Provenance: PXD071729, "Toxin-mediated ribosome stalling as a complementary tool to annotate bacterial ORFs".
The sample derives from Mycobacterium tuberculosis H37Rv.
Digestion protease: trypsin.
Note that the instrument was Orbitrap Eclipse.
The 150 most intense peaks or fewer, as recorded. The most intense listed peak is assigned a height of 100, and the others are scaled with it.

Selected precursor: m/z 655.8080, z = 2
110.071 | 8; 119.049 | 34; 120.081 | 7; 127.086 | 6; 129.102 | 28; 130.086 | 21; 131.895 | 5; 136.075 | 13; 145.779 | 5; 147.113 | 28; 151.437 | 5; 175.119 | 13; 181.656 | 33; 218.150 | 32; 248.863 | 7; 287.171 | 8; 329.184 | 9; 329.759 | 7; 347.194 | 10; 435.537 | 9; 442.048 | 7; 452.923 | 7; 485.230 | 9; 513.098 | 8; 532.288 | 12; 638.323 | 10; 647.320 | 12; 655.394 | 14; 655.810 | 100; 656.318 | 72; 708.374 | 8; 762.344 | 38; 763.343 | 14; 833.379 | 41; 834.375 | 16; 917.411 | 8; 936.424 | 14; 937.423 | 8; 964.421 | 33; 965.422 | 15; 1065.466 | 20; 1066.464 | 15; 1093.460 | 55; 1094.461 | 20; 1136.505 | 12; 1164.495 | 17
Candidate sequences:
  RLFDDDAMEAK - 99%
Mods: none
Chemical formula: C55H87N15O20S
Theoretical neutral mass: 1309.5973 Da
Precursor mass error: +3.2 ppm
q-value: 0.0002
Taxon: Mycobacterium tuberculosis
Residues the ladder does not order: R1-D4
Annotation:
* 147.113 = y_1
* 218.150 = y_2
* 347.194 = y_3
* 532.288 = b_4
* 647.320 = b_5
* 762.344 = b_6
* 833.379 = b_7
* 964.421 = b_8
* 1093.460 = b_9
* 1164.495 = b_10
* 129.102 = y_1-18
* 130.086 = y_1-17
* 329.184 = y_3-18
* 1136.505 = y_10-18
* 936.424 = a_8
* 1065.466 = a_9
* 655.810 = precursor^2+
* 120.081 = imm. F
* 763.343 = b_6 13C
* 834.375 = b_7 13C
* 937.423 = a_8 13C
* 965.422 = b_8 13C
* 1066.464 = a_9 13C
* 1094.461 = b_9 13C